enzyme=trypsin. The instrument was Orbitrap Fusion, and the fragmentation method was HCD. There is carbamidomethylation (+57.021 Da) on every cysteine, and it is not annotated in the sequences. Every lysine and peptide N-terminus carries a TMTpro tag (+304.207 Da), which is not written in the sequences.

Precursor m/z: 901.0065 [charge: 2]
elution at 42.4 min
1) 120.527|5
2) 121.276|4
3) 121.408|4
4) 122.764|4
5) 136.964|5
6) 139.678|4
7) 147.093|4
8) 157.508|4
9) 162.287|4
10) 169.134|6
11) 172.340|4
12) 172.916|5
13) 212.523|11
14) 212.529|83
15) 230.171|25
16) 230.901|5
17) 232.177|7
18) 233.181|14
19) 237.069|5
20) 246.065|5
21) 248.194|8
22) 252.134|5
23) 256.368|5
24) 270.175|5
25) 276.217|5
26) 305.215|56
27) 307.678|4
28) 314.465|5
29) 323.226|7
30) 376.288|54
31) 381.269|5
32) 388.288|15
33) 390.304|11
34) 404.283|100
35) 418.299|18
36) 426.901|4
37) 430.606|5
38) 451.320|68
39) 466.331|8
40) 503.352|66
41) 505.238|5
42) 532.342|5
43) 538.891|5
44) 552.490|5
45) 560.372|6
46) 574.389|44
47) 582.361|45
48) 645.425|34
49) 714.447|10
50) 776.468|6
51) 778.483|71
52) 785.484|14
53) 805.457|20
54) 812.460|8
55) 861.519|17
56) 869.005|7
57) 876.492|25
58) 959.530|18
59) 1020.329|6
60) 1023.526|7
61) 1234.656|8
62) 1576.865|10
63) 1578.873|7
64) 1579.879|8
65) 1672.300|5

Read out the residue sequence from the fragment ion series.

The 2+ precursor ion, m/z 901.0065, has neutral mass 1799.998 Da.

y ions: C-terminus first, starting mass water plus a proton (19.018):
y1 451.320: +432.302 = K(+304.21)
y2 582.361: +131.041 = M
y4 778.483: +196.122 = a gap that fits P + V (order open)
MH+ - last y ion: 1022.52 = a gap, not read here

From a start of one proton (1.007), the b ions read from the N-terminal end:
b1 404.283: +403.276 = V with the terminal +304.21
b2 503.352: +99.069 = V
b3 574.389: +71.037 = A
b4 645.425: +71.036 = A
b5 805.457: +160.032 = C(+57.02)
b6 876.492: +71.035 = A
b7 1023.526: +147.034 = M(+15.99)

What the steps support is VVAACAM(ox)<gap 196.122>MK; they leave the rest open.

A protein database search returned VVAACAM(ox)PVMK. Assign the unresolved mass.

196.122 = PV (calculated 196.121)
Calculated mass 1799.996 Da; observed 1799.998 Da.

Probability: 0.99
Peak assignments: whole tag = 305.22, a1 = 376.29, b1 = 404.28, y1 = 451.32, b2 = 503.35, b3 = 574.39, y2 = 582.36, b4 = 645.43, y4 = 778.48, b5 = 805.46, y5-CH4SO = 861.52, precursor-CH4SO^2+ = 869.01, b6 = 876.49, b7-CH4SO = 959.53, b7 = 1023.53, y9-CH4SO = 1234.66